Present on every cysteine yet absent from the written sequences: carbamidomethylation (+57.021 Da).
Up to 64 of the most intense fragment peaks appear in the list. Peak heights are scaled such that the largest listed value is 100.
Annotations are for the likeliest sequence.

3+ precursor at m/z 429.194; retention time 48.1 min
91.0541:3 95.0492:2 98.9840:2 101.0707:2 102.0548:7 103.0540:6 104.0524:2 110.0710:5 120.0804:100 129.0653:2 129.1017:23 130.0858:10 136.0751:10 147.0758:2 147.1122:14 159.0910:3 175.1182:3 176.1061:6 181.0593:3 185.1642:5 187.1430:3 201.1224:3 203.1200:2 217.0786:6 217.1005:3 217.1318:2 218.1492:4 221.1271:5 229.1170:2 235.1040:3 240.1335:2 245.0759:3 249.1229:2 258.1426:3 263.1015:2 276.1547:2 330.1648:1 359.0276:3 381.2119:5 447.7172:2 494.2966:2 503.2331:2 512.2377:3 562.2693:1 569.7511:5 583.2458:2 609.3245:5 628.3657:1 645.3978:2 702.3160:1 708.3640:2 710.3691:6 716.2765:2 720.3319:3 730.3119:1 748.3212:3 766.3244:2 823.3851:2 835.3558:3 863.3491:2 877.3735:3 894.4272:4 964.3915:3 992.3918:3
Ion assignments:
- 102.0548: imm E
- 120.0804: imm F
- 129.1017: y1-H2O
- 130.0858: y1-NH3
- 147.1122: y1
- 217.0786: int(DE-CO)
- 235.1040: a2
- 245.0759: int(DE)
- 258.1426: y2-H2O
- 263.1015: b2
- 276.1547: y2
- 447.7172: y7^2
- 503.2331: y8-H2O^2
- 512.2377: y8^2
- 569.7511: y9^2
- 708.3640: y5
- 823.3851: y6
- 835.3558: a7
- 863.3491: b7
- 894.4272: y7
Best candidate: FDEADREFEK
Estimated confidence: 99%
Modified residues: none | Molecular formula: C56H80N14O21 | Calculated mass: 1284.5622 Da | Backbone bonds with an ion: 8 of 9 | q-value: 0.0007 | Organism: Mytilus edulis | Measured neutral mass: 1284.560 Da

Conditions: The sample derives from Mytilus edulis. Recorded for this sample: material: digestive gland mitochondria; extract: phosphoprotein enrichment; treatment: hypoxia-reoxygenation (10 min anoxia, 15 min reoxygenation). Digestion was done with trypsin. MS instrument: Q Exactive.